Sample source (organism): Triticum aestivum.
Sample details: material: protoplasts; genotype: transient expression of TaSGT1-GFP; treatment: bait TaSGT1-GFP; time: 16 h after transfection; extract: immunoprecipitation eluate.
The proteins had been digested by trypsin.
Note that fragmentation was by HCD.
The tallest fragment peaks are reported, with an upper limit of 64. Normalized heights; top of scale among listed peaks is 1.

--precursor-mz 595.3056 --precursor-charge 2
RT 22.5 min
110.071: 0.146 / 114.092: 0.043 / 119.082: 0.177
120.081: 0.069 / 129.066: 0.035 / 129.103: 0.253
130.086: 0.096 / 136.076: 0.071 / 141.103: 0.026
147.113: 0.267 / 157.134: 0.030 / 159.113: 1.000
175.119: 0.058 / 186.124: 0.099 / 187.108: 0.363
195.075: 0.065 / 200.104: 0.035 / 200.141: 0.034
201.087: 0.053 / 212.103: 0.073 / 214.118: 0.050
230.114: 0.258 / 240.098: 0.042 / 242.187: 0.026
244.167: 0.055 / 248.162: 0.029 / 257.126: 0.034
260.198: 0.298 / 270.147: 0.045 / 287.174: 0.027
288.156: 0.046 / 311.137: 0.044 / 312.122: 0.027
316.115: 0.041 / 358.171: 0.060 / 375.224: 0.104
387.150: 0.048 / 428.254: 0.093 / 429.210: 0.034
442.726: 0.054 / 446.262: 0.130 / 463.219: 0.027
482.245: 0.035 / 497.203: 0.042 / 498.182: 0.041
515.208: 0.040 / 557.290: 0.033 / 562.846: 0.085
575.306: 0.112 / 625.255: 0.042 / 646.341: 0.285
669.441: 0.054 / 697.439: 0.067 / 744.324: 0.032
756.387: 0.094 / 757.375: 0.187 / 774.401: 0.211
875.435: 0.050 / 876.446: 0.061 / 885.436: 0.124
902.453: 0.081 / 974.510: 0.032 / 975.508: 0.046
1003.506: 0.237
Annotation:
147.11  y1
260.20  y2
375.22  y3
446.26  y4
575.31  y5
646.34  y6
774.40  y7
902.45  y8
1003.51  y9
187.11  b2
288.16  b3
129.10  y1-H2O
130.09  y1-NH3
242.19  y2-H2O
428.25  y4-H2O
557.29  y5-H2O
756.39  y7-H2O
757.38  y7-NH3
885.44  y8-NH3
442.73  y8-H2O++
270.15  b3-H2O
159.11  a2
200.10  QA internal
201.09  AQ(deam) internal
212.10  TQ-H2O internal
230.11  TQ internal
257.13  QQ internal
316.12  Q(deam)AD internal
358.17  TQQ internal
387.15  AQ(deam)AD internal
429.21  TQQA internal
Interpretation: SVTQQAQ(deam)ADLK (0.99)
Calculated mass: 1188.5986 Da; Error: -1.7 ppm; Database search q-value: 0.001; Neutral mass: 1188.597 Da